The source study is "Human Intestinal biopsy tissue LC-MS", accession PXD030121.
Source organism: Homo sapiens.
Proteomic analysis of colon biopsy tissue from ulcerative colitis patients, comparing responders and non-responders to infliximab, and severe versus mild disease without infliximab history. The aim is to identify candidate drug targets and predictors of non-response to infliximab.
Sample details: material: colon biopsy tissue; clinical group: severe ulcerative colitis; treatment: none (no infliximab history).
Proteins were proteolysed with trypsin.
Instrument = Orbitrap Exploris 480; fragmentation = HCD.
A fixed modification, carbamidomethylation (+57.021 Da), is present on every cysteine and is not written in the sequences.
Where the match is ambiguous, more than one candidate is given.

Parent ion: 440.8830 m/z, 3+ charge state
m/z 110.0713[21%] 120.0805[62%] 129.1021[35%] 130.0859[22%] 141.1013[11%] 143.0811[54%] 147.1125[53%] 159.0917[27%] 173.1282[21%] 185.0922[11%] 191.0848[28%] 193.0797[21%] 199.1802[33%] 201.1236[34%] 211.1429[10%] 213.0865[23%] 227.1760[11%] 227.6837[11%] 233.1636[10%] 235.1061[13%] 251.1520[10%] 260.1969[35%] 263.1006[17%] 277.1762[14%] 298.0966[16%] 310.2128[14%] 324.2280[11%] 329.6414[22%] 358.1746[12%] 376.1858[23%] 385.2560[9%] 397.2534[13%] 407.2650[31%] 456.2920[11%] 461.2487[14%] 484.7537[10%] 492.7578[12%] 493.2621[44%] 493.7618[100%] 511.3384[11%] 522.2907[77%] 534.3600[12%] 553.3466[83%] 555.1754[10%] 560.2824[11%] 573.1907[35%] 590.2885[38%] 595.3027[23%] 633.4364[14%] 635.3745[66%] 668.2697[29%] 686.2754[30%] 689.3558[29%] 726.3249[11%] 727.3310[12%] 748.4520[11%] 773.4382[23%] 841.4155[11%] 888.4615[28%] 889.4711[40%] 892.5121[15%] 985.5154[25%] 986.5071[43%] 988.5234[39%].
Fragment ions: y1 +K at 147.11, y2 +L at 260.20, y3 +F at 407.27, y4 +D at 522.29, y5 +L at 635.37, y6 +L at 748.45, y8 +GS at 892.51, y10^2 +CH at 595.30, b5 at 573.19, b6 +L at 686.28, y1-18 at 129.10, y1-17 at 130.09, b5-18 at 555.18, b6-18 at 668.27, int. LDF at 376.19, Imm-H at 110.07, Imm-F at 120.08
Leading candidate: MCHGSLLDFLK
Probability: 0.99
Formula: C58H93N15O16S2
Calculated mass: 1319.6366 Da
Error: -7.1 ppm
Explained intensity: 35%
From protein: Tyrosine-protein kinase Fgr (FGR, P09769)
Species: Homo sapiens
Measured neutral mass: 1319.627 Da
Residues the ladder does not order: C2-H3, G4-S5